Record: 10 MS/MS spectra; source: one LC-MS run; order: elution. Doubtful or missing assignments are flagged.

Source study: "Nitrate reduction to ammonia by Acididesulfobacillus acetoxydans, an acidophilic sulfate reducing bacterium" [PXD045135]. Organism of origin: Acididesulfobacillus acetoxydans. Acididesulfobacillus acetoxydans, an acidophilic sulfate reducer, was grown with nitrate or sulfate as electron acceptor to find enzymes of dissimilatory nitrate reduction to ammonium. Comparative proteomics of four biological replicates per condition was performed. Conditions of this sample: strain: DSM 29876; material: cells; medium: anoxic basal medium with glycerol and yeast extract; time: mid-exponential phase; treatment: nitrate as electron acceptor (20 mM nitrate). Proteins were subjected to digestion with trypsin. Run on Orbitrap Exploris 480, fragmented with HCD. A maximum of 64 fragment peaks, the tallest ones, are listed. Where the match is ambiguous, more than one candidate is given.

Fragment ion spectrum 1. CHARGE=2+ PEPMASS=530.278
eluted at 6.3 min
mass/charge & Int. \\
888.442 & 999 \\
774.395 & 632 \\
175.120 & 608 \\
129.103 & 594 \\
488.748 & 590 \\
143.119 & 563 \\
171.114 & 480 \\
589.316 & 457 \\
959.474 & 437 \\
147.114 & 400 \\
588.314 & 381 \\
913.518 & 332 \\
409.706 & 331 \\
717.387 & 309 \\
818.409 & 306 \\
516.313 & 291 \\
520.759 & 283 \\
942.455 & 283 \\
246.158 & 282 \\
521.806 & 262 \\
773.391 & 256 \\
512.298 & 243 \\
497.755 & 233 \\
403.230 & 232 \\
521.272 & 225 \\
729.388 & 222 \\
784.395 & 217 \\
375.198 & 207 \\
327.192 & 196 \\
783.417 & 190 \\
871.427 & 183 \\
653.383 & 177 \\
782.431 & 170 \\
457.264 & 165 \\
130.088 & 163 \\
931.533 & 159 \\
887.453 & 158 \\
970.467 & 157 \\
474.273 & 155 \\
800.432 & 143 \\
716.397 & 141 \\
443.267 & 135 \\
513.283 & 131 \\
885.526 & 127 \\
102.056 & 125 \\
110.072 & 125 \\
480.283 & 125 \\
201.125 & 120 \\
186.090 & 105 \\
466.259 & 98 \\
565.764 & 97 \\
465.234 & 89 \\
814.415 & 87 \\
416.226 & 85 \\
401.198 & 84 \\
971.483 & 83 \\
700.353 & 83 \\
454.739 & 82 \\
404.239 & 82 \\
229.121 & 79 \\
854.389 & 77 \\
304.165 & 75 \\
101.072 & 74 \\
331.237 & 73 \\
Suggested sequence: none found

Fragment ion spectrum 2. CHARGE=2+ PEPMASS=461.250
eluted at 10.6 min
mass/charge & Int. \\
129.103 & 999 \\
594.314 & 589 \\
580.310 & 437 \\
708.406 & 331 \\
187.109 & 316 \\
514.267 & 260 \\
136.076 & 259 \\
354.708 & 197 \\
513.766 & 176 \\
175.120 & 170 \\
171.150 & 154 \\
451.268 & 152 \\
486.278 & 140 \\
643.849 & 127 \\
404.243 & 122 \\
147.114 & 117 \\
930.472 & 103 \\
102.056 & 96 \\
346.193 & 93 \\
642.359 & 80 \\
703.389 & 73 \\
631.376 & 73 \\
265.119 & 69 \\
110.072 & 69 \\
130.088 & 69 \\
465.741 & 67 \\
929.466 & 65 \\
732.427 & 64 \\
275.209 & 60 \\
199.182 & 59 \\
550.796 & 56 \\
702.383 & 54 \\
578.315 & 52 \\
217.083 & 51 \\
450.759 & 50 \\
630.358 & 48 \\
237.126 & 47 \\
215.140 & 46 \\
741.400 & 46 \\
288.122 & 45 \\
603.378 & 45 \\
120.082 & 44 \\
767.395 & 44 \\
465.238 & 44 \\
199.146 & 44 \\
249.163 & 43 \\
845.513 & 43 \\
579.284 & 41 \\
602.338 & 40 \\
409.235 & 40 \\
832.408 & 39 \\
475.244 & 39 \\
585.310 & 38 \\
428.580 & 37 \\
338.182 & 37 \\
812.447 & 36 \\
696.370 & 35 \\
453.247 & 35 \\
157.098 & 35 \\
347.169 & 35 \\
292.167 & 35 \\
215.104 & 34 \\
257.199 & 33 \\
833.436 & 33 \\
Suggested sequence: none found

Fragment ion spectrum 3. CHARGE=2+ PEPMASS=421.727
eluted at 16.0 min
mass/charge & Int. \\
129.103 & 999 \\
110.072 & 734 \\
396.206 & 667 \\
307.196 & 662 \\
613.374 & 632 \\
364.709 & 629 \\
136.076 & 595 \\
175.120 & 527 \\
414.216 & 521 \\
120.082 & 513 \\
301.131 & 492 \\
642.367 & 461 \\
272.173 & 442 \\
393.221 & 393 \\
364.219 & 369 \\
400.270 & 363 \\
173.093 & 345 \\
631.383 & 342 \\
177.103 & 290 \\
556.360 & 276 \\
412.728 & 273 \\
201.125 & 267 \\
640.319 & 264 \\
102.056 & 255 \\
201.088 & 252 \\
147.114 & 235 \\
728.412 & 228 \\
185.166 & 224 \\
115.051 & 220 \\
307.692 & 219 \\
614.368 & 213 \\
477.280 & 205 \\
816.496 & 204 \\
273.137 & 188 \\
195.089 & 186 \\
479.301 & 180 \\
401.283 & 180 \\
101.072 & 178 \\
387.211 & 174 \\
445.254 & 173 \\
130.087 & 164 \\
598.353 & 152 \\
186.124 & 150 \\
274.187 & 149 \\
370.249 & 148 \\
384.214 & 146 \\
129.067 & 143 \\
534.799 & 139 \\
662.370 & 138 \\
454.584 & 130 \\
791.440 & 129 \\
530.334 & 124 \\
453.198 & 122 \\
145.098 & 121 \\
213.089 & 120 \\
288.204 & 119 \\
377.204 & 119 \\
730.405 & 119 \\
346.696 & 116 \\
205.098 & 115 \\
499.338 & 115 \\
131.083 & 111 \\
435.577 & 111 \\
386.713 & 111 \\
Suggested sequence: no confident match

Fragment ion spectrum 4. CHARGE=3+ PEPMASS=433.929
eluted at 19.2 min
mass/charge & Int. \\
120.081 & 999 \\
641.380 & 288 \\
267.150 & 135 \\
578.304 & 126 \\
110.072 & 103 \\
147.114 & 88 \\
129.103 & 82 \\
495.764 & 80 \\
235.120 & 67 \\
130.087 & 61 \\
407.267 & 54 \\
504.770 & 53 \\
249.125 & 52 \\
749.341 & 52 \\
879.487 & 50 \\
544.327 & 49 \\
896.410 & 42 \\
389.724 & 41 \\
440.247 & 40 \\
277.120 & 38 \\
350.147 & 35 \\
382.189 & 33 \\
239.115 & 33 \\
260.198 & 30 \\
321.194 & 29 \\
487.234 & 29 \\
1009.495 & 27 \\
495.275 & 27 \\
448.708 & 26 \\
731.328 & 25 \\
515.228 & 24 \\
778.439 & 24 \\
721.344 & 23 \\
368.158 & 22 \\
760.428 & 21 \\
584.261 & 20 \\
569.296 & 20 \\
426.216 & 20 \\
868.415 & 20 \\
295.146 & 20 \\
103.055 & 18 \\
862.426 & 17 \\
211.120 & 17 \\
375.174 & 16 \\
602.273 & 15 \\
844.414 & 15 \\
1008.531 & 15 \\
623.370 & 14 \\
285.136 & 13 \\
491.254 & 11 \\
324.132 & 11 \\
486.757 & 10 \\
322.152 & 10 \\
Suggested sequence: not identified
Several fragments fit a peptide of similar m/z: FFETHPHFLK, charge 3, m/z 434.89; its peaks: y1 147.11, y2 260.20, b2 295.15, y3 407.27, y4 544.33, y5 641.38, y6 778.44, y7 879.49, b7 896.41, y8 1008.53

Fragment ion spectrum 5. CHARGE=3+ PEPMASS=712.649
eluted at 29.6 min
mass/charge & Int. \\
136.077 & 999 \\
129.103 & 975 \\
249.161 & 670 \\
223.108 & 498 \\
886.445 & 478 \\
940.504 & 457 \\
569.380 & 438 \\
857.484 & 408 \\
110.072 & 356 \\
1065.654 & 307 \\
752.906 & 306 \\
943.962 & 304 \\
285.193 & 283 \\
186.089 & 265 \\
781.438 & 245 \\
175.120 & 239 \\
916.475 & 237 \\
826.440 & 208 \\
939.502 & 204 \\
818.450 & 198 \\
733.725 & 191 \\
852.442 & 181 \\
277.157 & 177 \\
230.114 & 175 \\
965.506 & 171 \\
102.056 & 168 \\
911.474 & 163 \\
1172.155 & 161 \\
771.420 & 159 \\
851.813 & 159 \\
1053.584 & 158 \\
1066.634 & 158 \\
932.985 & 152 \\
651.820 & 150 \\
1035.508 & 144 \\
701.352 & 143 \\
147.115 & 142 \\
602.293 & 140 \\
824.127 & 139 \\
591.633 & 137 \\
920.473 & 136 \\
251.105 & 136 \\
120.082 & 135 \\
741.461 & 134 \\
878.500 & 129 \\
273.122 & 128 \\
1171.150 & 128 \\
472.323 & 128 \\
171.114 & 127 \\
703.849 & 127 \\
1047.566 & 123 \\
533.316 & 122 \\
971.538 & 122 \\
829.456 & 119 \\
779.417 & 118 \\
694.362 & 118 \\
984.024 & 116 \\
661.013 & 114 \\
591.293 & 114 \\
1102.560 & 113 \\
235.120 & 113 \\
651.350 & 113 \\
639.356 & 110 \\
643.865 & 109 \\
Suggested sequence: none found

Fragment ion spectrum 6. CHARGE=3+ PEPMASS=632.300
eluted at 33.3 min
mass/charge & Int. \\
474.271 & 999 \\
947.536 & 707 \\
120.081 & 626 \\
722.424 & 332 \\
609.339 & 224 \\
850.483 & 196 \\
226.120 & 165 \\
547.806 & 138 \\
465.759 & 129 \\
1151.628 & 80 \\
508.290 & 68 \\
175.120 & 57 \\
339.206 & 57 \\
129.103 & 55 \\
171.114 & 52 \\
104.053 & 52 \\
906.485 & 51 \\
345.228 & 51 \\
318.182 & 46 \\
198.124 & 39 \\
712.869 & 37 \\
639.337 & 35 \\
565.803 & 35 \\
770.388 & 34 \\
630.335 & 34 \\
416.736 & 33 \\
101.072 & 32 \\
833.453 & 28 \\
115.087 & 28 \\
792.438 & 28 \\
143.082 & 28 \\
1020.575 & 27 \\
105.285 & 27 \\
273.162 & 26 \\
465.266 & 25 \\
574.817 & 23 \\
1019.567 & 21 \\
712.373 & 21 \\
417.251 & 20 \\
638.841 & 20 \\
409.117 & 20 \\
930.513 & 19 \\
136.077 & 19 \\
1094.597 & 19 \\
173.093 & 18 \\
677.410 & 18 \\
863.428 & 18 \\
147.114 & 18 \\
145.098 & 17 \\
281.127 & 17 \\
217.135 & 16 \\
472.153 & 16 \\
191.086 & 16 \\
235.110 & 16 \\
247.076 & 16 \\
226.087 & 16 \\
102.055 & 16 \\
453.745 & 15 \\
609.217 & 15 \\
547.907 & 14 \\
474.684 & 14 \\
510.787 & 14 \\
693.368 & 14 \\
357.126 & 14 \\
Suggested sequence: no confident match
Several fragments fit a peptide of similar m/z: LGFPQLTYGIR, charge 2, m/z 632.86; its peaks: b2 171.11, y1 175.12, b3 318.18, y4 508.29, y5 609.34, y6 722.42, y7 850.48, y8 947.54, y9 1094.60, y10 1151.63

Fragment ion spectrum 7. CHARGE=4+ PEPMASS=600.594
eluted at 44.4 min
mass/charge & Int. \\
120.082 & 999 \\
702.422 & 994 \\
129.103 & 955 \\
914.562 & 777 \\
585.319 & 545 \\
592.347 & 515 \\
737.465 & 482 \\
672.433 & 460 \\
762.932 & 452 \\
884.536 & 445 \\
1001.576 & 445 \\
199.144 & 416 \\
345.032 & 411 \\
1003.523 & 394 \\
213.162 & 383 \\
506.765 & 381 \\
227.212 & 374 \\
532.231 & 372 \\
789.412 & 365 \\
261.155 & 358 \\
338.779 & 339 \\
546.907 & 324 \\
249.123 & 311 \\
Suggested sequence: no confident match

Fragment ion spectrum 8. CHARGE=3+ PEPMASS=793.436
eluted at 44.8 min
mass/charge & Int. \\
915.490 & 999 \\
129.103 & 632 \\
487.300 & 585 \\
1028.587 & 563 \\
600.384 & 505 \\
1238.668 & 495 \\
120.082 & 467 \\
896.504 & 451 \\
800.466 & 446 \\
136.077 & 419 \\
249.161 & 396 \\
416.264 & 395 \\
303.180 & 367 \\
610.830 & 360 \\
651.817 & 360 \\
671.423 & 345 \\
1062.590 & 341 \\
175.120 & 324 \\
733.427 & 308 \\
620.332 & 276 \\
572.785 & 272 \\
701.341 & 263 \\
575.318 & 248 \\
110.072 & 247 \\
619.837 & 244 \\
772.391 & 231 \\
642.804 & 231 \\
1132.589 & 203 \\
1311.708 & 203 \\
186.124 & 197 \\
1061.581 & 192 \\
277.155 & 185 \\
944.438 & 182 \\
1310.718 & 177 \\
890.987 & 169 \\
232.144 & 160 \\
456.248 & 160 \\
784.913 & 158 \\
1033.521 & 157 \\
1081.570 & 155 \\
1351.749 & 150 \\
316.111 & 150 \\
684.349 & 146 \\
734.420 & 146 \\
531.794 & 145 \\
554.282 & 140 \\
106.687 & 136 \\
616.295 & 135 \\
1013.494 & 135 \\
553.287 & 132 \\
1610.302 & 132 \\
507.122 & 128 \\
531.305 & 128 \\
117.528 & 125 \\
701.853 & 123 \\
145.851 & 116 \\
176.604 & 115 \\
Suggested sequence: unknown
Several fragments fit a peptide of similar m/z: IGLVNHVYPSSALLDEALALAGR, charge 3, m/z 793.78; its peaks: y1 175.12, y3 303.18, y4 416.26, y5 487.30, y6 600.38, y7 671.42, y8 800.47, b8 896.50, y9 915.49

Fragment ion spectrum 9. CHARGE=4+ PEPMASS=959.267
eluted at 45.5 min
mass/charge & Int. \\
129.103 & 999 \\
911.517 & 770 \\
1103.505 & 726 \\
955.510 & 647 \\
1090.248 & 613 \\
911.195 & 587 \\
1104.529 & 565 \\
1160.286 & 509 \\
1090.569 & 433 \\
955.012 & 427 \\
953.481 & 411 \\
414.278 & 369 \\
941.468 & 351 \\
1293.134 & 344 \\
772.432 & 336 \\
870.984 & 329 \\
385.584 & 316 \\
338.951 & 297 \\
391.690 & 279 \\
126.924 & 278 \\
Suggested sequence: no confident match

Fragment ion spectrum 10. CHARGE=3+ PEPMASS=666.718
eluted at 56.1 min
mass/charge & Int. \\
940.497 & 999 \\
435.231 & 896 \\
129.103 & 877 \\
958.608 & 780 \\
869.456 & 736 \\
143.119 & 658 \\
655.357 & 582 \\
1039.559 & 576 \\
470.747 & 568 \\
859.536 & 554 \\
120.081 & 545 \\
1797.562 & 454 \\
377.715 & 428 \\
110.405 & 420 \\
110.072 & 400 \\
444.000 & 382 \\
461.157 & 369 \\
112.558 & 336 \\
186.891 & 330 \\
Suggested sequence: unknown